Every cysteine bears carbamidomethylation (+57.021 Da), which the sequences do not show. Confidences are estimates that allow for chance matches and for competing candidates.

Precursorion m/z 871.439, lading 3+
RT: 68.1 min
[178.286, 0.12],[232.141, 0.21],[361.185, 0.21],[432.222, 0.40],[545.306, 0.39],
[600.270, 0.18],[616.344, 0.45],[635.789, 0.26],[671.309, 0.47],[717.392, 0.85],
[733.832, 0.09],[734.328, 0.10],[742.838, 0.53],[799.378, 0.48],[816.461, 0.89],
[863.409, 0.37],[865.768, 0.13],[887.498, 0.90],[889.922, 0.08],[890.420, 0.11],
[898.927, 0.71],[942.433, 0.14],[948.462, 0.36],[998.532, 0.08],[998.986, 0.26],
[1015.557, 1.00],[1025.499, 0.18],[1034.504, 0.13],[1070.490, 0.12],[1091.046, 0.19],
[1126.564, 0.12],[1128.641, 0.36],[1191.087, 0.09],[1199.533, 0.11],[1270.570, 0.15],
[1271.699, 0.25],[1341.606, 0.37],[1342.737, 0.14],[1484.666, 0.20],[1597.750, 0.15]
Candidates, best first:
* ERQEQQE(+14.02)QEAAE(+14.02)LQAVTAIAEGR (confidence 0.45)
* ERQE(+14.02)QQEQEAAE(+14.02)LQAVTAIAEGR (confidence 0.15)
* E(+14.02)RQEQQEQEAAE(+14.02)LQAVTAIAEGR (confidence 0.15)
* ER(+14.02)QEQQEQEAAE(+14.02)LQAVTAIAEGR (confidence 0.10)
Positional isomers that this scan does not fully resolve.
Measured neutral mass: 2611.295 Da
Fragment matches for the leading candidate: y2 232.141, y3 361.185, y4 432.222, y5 545.306, b9^2 600.270, y6 616.344, b10^2 635.789, b5 671.309, y7 717.392, b12-H2O^2 733.832, b12-NH3^2 734.328, b12^2 742.838, b6 799.378, y8 816.461, b14^2 863.409, precursor-NH3^3 865.768, y9 887.498, b15-H2O^2 889.922, b15-NH3^2 890.420, b15^2 898.927, b7 942.433, b16^2 948.462, y10-NH3 998.532, b17^2 998.986, y10 1015.557, b18-H2O^2 1025.499, b18^2 1034.504, b8 1070.490, b19^2 1091.046, b20^2 1126.564, y11 1128.641, b21^2 1191.087, b9 1199.533, b10 1270.570, y12 1271.699, b11 1341.606, y13 1342.737, b12 1484.666, b13 1597.750

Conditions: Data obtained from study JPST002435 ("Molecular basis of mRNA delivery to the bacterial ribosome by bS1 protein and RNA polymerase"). The sample under study is from Escherichia coli. Recorded for this sample: fraction: peptide SEC fraction 7. Digest: trypsin. Spectra were recorded on Orbitrap Fusion Lumos using HCD fragmentation.